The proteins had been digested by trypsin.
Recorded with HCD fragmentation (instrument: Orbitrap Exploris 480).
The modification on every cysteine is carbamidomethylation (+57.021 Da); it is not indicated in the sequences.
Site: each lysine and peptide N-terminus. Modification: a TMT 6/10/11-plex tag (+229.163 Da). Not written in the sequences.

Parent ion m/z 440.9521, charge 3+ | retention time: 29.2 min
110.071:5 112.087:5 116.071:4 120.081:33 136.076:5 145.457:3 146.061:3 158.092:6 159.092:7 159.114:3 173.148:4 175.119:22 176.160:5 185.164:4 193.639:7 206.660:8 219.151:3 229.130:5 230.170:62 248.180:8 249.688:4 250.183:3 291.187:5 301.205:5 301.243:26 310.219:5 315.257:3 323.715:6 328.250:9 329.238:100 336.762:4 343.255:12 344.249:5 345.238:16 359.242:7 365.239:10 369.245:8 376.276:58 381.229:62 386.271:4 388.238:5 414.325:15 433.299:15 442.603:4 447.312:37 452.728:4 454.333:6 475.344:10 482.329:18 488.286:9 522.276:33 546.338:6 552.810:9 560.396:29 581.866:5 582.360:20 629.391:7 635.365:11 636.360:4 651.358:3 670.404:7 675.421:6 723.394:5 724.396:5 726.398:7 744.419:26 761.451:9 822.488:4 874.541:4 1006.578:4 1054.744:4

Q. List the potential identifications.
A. RIFDLAK (near certain)

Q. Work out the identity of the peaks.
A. 376.276 [y1 +K], 447.312 [y2 +A], 560.396 [y3 +L], 675.421 [y4 +D], 822.488 [y5 +F], 386.271 [b1 +R], 193.639 [b1^2], 250.183 [b2^2 +I], 323.715 [b3^2 +F], 761.451 [b4 +D], 381.229 [b4^2], 874.541 [b5 +L], 482.329 [b2-17], 629.391 [b3-17], 744.419 [b4-17], 112.087 [imm(R-17)], 120.081 [imm(F)], 230.170 [whole tag]

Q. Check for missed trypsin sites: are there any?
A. 1 missed: after R1.